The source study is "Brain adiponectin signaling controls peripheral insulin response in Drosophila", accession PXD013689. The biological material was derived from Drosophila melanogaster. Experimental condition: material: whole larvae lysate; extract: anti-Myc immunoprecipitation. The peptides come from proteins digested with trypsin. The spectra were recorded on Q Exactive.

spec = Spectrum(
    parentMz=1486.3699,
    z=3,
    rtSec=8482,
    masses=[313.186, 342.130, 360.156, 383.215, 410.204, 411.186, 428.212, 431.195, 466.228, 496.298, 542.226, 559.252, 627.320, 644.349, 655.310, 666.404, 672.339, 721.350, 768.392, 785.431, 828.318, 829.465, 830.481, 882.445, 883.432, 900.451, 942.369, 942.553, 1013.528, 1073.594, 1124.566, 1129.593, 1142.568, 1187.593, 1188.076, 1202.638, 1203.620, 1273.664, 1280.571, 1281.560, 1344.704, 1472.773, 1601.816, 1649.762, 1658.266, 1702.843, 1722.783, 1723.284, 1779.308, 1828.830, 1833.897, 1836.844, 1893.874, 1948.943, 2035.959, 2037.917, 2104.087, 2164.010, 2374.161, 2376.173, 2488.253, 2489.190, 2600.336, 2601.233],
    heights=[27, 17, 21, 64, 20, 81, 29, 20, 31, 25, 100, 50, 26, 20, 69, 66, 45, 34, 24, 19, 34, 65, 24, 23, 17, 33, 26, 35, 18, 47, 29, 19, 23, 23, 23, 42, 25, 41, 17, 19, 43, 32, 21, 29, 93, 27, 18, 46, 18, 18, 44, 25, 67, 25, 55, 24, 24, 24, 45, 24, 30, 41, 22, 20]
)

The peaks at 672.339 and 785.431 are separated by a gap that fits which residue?
A residue mass of 113.084, that of leucine or isoleucine (L/I), matches the observed gap of 113.092.

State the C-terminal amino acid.
R (arginine).

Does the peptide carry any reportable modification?
None.

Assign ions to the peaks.
313.186: b3
342.130: int PED
360.156: int LDM
383.215: y3
410.204: b4-H2O
411.186: b4-NH3
428.212: b4
431.195: int ALDM
496.298: y4
542.226: b5-NH3
559.252: b5
655.310: b6-NH3
666.404: y6
672.339: b6
768.392: b7-NH3
785.431: b7
829.465: y7
882.445: b8-H2O
883.432: b8-NH3
900.451: b8
942.553: y8
1013.528: b9
1073.594: y9
1124.566: b10-H2O
1142.568: b10
1187.593: y21++
1202.638: y10
1273.664: y11
1344.704: y12
1472.773: y13
1601.816: y14
1649.762: y29-NH3++
1658.266: y29++
1702.843: y15
1722.783: y30++
1723.284: y30++ iso1
1779.308: y31++
1833.897: y16
1836.844: y32++
1948.943: y17
2035.959: y18
2164.010: y19
2374.161: y21

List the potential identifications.
QALDMILDLEPEDELEDNPLQSDMTEQAAEMLYGLIHAR (99%)

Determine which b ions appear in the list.
b3, b4, b5, b6, b7, b8, b9 and b10.

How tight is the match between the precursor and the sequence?
The mass error is +2.7 ppm, as the calculated m/z is 1486.3660.

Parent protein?
Casein kinase II subunit beta (CkIIbeta, P08182), residues 48 to 86 (other genes whose proteins hold it: 1).